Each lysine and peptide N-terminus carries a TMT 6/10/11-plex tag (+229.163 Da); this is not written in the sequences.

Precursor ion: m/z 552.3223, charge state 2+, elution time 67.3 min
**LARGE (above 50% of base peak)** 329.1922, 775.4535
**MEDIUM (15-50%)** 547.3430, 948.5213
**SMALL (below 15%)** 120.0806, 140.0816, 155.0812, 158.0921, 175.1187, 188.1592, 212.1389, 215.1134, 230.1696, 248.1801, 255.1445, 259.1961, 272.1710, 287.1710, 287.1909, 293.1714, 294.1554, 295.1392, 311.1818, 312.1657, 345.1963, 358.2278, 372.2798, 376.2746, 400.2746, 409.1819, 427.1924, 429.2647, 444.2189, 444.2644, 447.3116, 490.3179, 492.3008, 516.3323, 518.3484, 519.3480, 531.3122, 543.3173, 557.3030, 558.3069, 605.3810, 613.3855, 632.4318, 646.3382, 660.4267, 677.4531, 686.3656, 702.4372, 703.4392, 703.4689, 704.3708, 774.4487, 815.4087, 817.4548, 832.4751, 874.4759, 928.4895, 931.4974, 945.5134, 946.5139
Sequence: GLFLDGPR (0.99)
Intensity explained: 75%; From protein: 5'-nucleotidase domain-containing protein 1 (Nt5a, Q961B3); Species: Drosophila melanogaster; Precursor neutral mass: 1102.630 Da; Residues whose order the peaks leave open: none
Assignments: imm. F at 120.08, int GP at 155.08, y1-NH3 at 158.09, y1 at 175.12, tag ion at 230.17, y2-NH3 at 255.14, a1 at 259.20, y2 at 272.17, b1 at 287.19, y3-H2O at 311.18, y3-NH3 at 312.17, y3 at 329.19, a2 at 372.28, b2 at 400.27, y4-NH3 at 427.19, y4 at 444.22, a3 at 519.35, precursor-H2O^2 at 543.32, b3 at 547.34, y5 at 557.30, a4 at 632.43, b4 at 660.43, y6-H2O at 686.37, y6 at 704.37, b5 at 775.45, y7 at 817.45, b6 at 832.48

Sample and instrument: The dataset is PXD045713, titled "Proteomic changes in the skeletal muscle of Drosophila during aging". The sample was prepared from Drosophila melanogaster. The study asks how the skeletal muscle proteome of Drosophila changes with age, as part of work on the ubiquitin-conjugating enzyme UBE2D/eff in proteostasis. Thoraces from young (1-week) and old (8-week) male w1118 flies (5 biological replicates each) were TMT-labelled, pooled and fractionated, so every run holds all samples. Sample details: run type: fraction series; strain: w1118; material: thorax (skeletal muscle), male; mixed conditions: age 1 week and 8 weeks; fraction: 3. Protease for the digest: trypsin. Instrument used: Orbitrap Fusion. Fragmentation used: HCD.